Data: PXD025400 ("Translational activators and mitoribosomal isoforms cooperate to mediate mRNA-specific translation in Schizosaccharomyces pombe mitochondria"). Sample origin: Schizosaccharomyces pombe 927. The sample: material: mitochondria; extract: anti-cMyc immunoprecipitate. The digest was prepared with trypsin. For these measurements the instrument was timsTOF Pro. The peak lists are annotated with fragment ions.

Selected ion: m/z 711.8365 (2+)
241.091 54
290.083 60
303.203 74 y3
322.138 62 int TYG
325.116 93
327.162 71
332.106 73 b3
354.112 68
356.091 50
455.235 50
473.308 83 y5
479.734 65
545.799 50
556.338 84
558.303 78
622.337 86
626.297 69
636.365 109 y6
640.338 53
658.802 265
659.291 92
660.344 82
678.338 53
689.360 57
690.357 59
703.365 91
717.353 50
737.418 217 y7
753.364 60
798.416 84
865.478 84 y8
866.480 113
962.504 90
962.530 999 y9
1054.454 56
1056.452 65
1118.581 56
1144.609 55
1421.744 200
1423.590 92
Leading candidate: GNC(cam)EPQTYGLGVK (99%)
Chemical formula: C60H95N17O21S; Precursor mass error: -1.7 ppm; Matched intensity: 40%; Backbone bonds with an ion: 7 of 12; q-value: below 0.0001; Protein's organism: Schizosaccharomyces pombe; Precursor neutral mass: 1421.658 Da